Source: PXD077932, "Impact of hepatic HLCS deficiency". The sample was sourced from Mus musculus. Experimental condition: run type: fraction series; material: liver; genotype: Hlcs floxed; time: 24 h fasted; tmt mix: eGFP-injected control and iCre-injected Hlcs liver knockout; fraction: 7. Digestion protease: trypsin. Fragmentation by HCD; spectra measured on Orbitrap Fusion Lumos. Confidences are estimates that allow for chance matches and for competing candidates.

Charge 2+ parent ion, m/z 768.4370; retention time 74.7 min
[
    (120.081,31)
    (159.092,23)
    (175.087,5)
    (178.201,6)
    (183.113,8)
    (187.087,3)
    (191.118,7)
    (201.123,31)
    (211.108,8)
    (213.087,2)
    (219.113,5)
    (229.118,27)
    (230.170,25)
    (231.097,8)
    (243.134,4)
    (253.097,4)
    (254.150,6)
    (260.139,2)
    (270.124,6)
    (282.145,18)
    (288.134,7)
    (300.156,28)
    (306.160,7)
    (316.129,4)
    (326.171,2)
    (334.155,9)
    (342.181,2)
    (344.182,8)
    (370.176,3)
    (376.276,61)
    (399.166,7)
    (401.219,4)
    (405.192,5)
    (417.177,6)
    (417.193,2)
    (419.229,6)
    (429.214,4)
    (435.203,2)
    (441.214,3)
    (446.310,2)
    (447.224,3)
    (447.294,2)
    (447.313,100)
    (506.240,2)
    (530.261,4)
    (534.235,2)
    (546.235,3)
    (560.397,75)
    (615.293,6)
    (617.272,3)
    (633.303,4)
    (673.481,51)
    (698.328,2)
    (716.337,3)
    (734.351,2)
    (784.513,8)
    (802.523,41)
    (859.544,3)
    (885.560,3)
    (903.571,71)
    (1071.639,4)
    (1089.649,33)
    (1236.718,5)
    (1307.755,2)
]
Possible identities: {"EVAFWTELLAK[TMT6plex]": "99%"}
Mods: a TMT 6/10/11-plex tag on K11
Calculated monoisotopic mass: 1534.8598 Da
Precursor error: -0.2 ppm
Explained intensity: 92%
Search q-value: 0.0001
Residues the ladder does not order: E1-V2
Annotated peaks: 447.313 y2, 560.397 y3, 903.571 y6, 376.276 y1, 673.481 y4, 802.523 y5, 1089.649 y7, 120.081 imm F, 201.123 a2, 300.156 b3, 229.118 b2, 230.170 tag ion, 159.092 imm W, 282.145 b3-H2O, 334.155 internal-FW, 231.097 internal-TE, 784.513 y5-H2O, 211.108 b2-H2O, 344.182 internal-TEL, 191.118 internal-AF-CO, 306.160 internal-FW-CO, 399.166 internal-WTE-H2O, 288.134 internal-WT, 270.124 internal-WT-H2O, 615.293 b5-H2O, 417.177 internal-WTE, 419.229 a4, 1236.718 y8, 405.192 internal-AFW, 219.113 internal-AF, 633.303 b5, 429.214 b4-H2O, 1071.639 y7-H2O, 530.261 internal-WTEL, 243.134 internal-EL, 885.560 y6-H2O, 447.224 b4, 716.337 b6-H2O, 1307.755 y9, 417.193 internal-FWT-H2O, 734.351 b6, 435.203 internal-FWT, 506.240 internal-AFWT, 326.171 internal-TEL-H2O, 213.087 internal-TE-H2O, 260.139 internal-WT-CO